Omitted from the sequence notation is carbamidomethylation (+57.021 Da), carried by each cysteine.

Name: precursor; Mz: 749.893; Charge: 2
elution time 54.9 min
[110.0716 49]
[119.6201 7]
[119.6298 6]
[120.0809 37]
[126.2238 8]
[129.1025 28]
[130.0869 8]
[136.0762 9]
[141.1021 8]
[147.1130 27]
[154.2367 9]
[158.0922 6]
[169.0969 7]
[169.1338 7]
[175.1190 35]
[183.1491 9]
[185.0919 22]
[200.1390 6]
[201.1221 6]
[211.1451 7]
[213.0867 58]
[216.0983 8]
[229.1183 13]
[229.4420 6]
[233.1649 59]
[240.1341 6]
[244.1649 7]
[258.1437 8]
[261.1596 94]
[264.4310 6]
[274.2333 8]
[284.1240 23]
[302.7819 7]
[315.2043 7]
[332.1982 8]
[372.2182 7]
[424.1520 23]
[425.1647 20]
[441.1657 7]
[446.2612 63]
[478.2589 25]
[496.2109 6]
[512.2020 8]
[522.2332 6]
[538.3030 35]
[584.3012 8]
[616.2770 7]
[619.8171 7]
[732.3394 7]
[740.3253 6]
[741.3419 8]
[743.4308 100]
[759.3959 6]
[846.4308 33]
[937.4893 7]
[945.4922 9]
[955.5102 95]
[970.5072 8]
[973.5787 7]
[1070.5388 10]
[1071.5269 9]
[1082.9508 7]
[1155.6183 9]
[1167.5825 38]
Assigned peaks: 120.0809 -> F immonium, 129.1025 -> y1-H2O+, 130.0869 -> y1-NH3+, 141.1021 -> int. AP-CO, 147.1130 -> y1+, 169.0969 -> int. AP, 183.1491 -> int. LP-CO, 185.0919 -> int. PS, 201.1221 -> int. SL, 211.1451 -> int. LP, 213.0867 -> int. PD, 233.1649 -> a2+, 261.1596 -> b2+, 284.1240 -> int. APD, 332.1982 -> b3+, 372.2182 -> y7++, 425.1647 -> int. PDPD, 446.2612 -> y4+, 478.2589 -> y9++, 584.3012 -> y11++, 619.8171 -> y12++, 743.4308 -> y7+, 955.5102 -> y9+, 1070.5388 -> y10+, 1167.5825 -> y11+
Best match: LFAPDPDPSLPTTK (0.99)
Modifications: none
Explained intensity: 65%
Cleavages seen: 7 of 13
Measured neutral mass: 1497.771 Da

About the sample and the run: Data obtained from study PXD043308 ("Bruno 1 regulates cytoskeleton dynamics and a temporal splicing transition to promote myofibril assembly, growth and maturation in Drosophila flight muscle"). Species sampled: Drosophila melanogaster. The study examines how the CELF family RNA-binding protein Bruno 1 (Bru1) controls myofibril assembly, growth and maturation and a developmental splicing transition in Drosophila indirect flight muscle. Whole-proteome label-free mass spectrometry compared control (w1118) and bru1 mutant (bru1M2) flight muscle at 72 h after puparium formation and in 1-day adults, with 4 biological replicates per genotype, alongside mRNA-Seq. Conditions of this sample: material: flight muscle. The protease used was trypsin. The spectra come from Q Exactive HF, and fragmentation was by HCD.